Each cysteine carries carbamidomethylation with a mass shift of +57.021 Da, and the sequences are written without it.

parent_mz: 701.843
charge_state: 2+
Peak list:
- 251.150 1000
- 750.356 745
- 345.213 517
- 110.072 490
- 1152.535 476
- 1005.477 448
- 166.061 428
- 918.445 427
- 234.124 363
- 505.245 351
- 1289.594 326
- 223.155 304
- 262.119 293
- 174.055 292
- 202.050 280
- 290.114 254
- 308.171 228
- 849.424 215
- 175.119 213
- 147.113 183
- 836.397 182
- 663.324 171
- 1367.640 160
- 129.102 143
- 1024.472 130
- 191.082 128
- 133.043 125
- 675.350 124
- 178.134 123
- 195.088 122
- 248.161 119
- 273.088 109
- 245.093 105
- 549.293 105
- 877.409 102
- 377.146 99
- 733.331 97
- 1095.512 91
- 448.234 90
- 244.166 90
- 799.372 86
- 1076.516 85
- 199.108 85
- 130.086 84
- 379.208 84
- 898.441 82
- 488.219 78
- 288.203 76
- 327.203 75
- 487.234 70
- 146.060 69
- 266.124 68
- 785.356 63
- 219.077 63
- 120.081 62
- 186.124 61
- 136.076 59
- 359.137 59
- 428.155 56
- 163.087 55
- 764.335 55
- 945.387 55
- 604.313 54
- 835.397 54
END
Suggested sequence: LHGAFSDAVCPTK (near certain, 99%)
Theoretical neutral mass: 1401.6711 Da
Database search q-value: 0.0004
Measured neutral mass: 1401.671 Da
Stretches of unproven order: S6-D7
Fragment matches: 147.11 y1, 248.16 y2, 345.21 y3, 505.25 y4, 604.31 y5, 675.35 y6, 877.41 y8, 1024.47 y9, 1095.51 y10, 1152.54 y11, 1289.59 y12, 251.15 b2, 308.17 b3, 379.21 b4, 799.37 b8, 898.44 b9, 129.10 y1-18, 130.09 y1-17, 327.20 y3-18, 487.23 y4-18, 488.22 y4-17, 223.16 a2, 195.09 internal HG, 199.11 internal PT, 266.12 internal HGA, 359.14 internal CPT, 110.07 immonium H, 120.08 immonium F, 133.04 immonium C(cam)

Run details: Species in the dataset: Spodoptera frugiperda and Trichoplusia ni. The sample: strain: Sf21; material: cells; extract: tryptic peptides, high pH reversed-phase prefractionated; method: MaxQuant Andromeda peak list, HCD FTMS. Cleavage enzyme: trypsin. Processing: isotope clusters collapsed and converted to charge 1; other peaks left as measured.